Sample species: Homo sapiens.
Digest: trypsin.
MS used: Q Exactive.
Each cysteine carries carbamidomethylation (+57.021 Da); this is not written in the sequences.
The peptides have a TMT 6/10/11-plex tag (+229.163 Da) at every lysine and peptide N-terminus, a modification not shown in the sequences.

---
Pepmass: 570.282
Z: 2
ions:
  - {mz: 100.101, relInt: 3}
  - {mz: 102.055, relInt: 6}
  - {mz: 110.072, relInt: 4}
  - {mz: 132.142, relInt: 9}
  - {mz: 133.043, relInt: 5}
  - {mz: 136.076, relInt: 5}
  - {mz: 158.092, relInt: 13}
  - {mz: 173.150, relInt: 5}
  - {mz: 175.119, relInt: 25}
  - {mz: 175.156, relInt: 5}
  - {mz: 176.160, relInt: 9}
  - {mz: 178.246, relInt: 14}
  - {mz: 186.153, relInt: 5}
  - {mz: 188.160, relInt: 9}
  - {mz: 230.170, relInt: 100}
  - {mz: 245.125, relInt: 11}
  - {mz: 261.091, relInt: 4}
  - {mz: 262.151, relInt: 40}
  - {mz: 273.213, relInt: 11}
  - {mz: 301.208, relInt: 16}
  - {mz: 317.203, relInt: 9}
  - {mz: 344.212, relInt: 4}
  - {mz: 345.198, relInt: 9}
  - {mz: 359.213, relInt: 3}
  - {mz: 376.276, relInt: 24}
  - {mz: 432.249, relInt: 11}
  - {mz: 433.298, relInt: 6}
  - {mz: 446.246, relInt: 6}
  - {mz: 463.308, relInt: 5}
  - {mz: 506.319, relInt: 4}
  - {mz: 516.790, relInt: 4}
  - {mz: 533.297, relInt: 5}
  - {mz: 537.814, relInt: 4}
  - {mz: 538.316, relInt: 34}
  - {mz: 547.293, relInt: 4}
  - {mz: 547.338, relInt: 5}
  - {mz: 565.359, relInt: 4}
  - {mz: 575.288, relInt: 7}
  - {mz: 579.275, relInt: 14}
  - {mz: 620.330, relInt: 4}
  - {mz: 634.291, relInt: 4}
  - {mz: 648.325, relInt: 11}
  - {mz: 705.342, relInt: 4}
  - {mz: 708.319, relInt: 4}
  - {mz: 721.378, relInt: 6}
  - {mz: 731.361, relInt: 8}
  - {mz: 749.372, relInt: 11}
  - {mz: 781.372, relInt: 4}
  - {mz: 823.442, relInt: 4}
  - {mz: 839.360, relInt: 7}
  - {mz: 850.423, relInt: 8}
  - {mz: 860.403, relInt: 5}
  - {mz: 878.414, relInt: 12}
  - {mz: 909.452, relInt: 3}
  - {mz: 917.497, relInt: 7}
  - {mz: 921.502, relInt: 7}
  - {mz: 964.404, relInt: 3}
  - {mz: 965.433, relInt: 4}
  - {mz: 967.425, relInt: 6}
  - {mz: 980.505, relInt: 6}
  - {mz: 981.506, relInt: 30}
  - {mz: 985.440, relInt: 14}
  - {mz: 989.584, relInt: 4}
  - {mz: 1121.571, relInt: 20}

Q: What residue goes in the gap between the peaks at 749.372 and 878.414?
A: The gap comes to 129.042. The residue that fits is glutamate (E), residue mass 129.043.

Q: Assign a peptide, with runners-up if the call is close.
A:
1. AMESTESR (firm, 99%)

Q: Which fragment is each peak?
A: 102.055: imm. E | 158.092: y1-NH3+ | 175.119: y1+ | 230.170: cleaved tag | 245.125: y2-NH3+ | 262.151: y2+ | 273.213: a1+ | 301.208: b1+ | 432.249: b2+ | 533.297: a3+ | 579.275: y5+ | 620.330: a4+ | 648.325: b4+ | 708.319: y6+ | 721.378: a5+ | 731.361: b5-H2O+ | 749.372: b5+ | 839.360: y7+ | 850.423: a6+ | 860.403: b6-H2O+ | 878.414: b6+

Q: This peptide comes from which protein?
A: Double-stranded RNA-specific adenosine deaminase (ADAR, P55265), residues 980 to 987.

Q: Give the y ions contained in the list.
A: y1, y2, y5, y6 and y7.

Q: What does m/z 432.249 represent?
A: The m/z 432.249 peak is b2+, meaning the first 2 residues (AM), charge 1+.

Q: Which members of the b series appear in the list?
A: b1, b2, b4, b5 and b6.